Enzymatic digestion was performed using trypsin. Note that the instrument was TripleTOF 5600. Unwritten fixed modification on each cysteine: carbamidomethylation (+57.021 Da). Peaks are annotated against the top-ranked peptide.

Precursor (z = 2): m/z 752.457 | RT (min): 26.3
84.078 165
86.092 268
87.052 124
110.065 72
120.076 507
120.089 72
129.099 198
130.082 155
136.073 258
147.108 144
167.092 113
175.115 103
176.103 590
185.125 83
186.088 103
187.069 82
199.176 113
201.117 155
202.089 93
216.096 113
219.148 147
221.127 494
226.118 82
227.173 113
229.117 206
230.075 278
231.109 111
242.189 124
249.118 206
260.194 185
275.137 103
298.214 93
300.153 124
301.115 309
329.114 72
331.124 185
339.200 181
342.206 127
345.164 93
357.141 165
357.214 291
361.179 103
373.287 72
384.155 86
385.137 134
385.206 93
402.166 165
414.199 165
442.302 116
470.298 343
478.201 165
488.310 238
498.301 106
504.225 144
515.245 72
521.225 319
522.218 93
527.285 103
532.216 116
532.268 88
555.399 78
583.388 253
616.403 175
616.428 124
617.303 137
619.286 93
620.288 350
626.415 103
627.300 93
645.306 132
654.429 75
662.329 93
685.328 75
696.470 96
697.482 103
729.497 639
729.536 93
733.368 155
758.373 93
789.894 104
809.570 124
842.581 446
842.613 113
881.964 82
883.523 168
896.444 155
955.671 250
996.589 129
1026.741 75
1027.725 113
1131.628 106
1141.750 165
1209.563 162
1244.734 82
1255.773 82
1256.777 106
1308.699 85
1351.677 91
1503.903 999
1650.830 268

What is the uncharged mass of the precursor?
Neutral mass = 2 × (m/z − 1.00728) = 1502.899 Da.

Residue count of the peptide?
13 amino acid residues.

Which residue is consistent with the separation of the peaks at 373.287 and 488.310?
Between the peaks lies a gap of 115.023, matching aspartate (D), for which the residue mass is 115.027.

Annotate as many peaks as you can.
[(1503.903, "precursor"), (729.497, "y6"), (221.127, "a2"), (842.581, "y7"), (470.298, "y4-H2O"), (955.671, "y8"), (488.310, "y4"), (260.194, "y2"), (616.403, "y5"), (1141.750, "y10"), (478.201, "b4"), (645.306, "b6-NH3"), (242.189, "y2-H2O"), (532.216, "b5-NH3"), (231.109, "b2-H2O"), (1131.628, "b10"), (1256.777, "y11 13C"), (758.373, "b7-NH3"), (345.164, "b3-H2O"), (662.329, "b6"), (1255.773, "y11"), (373.287, "y3")]

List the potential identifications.
FTNDALILKDLIK, near certain, 99%

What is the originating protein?
Transaldolase (TALDO1, A0A6A5DZR9), residues 309 to 321.

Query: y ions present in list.
y2, y3, y4, y5, y6, y7, y8, y10 and y11.